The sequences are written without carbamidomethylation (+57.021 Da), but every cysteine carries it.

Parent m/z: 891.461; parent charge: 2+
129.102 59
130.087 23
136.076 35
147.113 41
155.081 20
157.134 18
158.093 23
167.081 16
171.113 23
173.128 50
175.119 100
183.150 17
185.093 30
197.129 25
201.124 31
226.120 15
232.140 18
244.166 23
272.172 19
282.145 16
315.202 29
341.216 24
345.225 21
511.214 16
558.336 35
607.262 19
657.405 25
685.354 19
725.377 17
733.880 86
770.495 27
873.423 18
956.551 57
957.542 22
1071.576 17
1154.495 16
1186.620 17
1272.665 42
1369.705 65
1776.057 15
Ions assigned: y1-NH3 = 158.093 | int(PS-H2O) = 167.081 | int(VA) = 171.113 | a2 = 173.128 | y1 = 175.119 | int(PS) = 185.093 | b2 = 201.124 | y2 = 232.140 | int(PPS) = 282.145 | y3 = 345.225 | int(PPSND) = 511.214 | y6 = 558.336 | y7 = 657.405 | y14^2+ = 685.354 | y15-NH3^2+ = 725.377 | y15^2+ = 733.880 | y8 = 770.495 | y10 = 956.551 | y11 = 1071.576 | y13 = 1272.665 | y14 = 1369.705
Possible identities:
1. SLDPPSNDGELVAAALGR: firm
Modified residues: none
Molecular formula: C75H124N22O28
Calculated monoisotopic mass: 1780.8955 Da
Share of listed intensity explained: 62%
Protein match: Uncharacterized protein (CHLRE_08g364000v5, A0A2K3DGQ3)
Organism: Chlamydomonas reinhardtii
Precursor neutral mass: 1780.907 Da
Residues the ladder does not order: S1-L2, S6-N7, G9-E10

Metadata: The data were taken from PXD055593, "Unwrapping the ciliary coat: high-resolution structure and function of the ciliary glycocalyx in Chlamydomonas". The sample derives from Chlamydomonas reinhardtii. Recorded for this sample: strain: M32; genotype: wild type; material: isolated cilia. The protein sample was treated with trypsin for digestion. Acquisition details: instrument Q Exactive HF, fragmentation HCD.